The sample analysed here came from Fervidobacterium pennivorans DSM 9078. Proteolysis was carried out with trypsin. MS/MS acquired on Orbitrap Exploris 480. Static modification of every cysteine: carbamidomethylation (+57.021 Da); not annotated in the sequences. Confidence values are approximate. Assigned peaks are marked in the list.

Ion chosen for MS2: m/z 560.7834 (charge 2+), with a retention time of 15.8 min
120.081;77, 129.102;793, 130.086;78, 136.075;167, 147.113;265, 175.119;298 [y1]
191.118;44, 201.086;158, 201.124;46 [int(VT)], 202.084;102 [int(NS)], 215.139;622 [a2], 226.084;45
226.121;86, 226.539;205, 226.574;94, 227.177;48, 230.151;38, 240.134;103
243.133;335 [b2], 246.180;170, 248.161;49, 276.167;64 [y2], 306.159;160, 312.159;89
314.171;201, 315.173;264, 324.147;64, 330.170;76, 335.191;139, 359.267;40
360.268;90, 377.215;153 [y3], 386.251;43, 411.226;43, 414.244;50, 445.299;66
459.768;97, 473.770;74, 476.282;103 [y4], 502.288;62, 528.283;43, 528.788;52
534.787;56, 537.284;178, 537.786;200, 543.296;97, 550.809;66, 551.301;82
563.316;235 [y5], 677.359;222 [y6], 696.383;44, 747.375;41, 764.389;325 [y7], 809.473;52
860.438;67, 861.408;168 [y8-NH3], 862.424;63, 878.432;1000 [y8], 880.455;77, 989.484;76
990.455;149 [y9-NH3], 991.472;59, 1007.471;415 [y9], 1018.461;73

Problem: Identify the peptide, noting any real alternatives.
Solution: IENSNSVTTR (confidence 99%)

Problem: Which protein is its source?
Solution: Xaa-Pro aminopeptidase (Ferpe_0658, H9UB94), residues 28 to 37.

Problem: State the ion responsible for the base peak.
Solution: The peak at m/z 878.432 is y8: the last 8 residues (NSNSVTTR), charge 1+.

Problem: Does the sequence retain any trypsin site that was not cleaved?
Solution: No.

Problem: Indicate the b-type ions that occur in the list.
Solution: b2.